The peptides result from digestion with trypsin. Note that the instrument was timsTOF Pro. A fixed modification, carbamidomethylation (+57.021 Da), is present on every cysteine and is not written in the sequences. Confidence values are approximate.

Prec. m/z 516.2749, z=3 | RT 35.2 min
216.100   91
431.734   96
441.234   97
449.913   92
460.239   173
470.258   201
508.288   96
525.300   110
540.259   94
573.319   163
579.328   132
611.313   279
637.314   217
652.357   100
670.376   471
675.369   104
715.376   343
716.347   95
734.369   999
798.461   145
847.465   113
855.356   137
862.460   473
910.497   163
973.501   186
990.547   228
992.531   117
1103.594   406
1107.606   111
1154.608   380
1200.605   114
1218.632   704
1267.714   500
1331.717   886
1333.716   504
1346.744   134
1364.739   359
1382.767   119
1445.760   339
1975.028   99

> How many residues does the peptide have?
The peptide has 13 residues.

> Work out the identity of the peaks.
ion	m/z
y5	637.314
y6 +P	734.369
y7 +K	862.460
y7²⁺	431.734
y8 +Q	990.547
y9 +L	1103.594
y10 +D	1218.632
y11 +L	1331.717
y12 +N	1445.760
b2 +TN	216.100
b8	910.497
y4-CH4SO	460.239
y5-CH4SO	573.319
y6-CH4SO	670.376
y6-H2O	716.347
y8-NH3	973.501
y10-H2O	1200.605
y11-CH4SO	1267.714
b5-NH3	540.259
int PLET	441.234
int LDLQ	470.258

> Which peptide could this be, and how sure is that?
TNLDLQKPLETM[Oxidation]K
Conf.: 99%
Runners-up: none close

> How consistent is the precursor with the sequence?
Compared with the calculated m/z (516.2764), the error amounts to -2.8 ppm.

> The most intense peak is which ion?
That peak, m/z 734.369, is y6: the last 6 residues (PLETMK), charge 1+.

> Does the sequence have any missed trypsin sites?
Missed cleavages: none.

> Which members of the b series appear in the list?
b2 and b8.